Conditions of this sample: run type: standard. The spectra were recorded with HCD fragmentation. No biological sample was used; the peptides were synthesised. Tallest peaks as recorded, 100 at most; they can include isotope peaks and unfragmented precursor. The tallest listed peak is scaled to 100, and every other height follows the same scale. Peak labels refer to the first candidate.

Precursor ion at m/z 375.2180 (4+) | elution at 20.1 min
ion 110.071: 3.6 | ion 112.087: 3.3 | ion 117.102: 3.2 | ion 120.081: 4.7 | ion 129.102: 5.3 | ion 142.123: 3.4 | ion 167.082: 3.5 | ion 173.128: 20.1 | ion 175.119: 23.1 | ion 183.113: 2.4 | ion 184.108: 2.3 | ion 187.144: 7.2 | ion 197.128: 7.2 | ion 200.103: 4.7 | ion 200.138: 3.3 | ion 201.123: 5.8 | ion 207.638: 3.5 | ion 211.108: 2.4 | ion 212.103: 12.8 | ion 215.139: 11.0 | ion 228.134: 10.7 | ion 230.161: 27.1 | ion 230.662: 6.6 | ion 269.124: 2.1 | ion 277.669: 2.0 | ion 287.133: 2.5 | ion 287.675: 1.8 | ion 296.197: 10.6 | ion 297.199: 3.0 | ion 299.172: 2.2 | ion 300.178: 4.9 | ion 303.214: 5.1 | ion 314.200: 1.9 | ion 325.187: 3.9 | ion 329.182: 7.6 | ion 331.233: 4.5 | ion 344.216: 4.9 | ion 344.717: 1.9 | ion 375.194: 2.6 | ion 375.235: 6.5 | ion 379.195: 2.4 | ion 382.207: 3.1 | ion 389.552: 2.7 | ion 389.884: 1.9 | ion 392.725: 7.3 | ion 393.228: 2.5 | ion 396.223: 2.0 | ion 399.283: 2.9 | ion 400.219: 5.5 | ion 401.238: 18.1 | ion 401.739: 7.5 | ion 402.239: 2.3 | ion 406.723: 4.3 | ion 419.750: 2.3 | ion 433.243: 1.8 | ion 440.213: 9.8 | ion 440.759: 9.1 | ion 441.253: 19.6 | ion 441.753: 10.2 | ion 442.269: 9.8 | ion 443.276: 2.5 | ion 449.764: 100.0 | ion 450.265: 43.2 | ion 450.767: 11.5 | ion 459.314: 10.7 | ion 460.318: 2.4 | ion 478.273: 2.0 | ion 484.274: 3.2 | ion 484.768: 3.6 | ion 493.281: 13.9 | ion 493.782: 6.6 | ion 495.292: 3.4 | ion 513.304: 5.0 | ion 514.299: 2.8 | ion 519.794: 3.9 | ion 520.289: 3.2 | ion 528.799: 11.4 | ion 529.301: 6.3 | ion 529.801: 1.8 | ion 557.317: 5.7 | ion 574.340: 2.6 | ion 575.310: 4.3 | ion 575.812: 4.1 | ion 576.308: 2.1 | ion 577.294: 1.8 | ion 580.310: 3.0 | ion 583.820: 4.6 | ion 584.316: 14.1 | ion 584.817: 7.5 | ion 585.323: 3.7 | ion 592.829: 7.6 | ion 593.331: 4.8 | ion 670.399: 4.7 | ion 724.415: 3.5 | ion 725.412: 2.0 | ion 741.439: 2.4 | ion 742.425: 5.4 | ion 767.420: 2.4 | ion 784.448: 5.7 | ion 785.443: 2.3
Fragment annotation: 449.764 y7^2, 450.265 y7^2 iso1, 230.161 y3^2, 175.119 y1, 173.128 internal-TV-CO, 441.253 y7-NH3^2, 401.238 y6^2, 584.316 b11^2, 493.281 y8^2, 212.103 internal-PN, 450.767 y7^2 iso2, 528.799 y9^2, 215.139 b2, 228.134 internal-VQ, 459.314 y3, 296.197 b3-H2O, 441.753 y7-NH3^2 iso1, 442.269 b4, 440.213 internal-PNLD, 440.759 y7-H2O^2, 329.182 internal-TVQ, 592.829 y10^2, 401.739 y6^2 iso1, 584.817 b11^2 iso1, 392.725 y6-NH3^2, 187.144 a2, 197.128 b2-H2O, 493.782 y8^2 iso1, 230.662 y3^2 iso1, 529.301 y9^2 iso1, 201.123 internal-TV, 784.448 y6-NH3, 557.317 y4-NH3, 400.219 internal-TVQA, 513.304 b5, 300.178 y7^3, 344.216 y5^2, 593.331 y10^2 iso1, 670.399 y5-NH3, 200.103 internal-QA, 583.820 y10-H2O^2, 519.794 y9-H2O^2, 325.187 internal-PNL, 585.323 b11^2 iso2, 484.768 y8-NH3^2, 724.415 internal-PNLDKR, 495.292 b5-H2O, 112.087 immonium R-NH3, 200.138 internal-VQ-CO, 520.289 y9-NH3^2, 484.274 y8-H2O^2, 297.199 b3-H2O iso1, 574.340 y4, 287.133 internal-QAS, 393.228 y6-NH3^2 iso1, 443.276 b4 iso1, 183.113 internal-TV-H2O, 460.318 y3 iso1, 402.239 y6^2 iso2, 184.108 internal-PN-CO, 299.172 internal-VQA, 269.124 internal-QAS-H2O, 725.412 internal-PNLDKR iso1, 344.717 y5^2 iso1, 529.801 y9^2 iso2, 287.675 y4^2
Putative IDs: {"ITVQASPNLDKRR": "99%"}
Precursor mass error: +0.4 ppm
Neutral mass: 1496.843 Da
Residues whose order the peaks leave open: I1-T2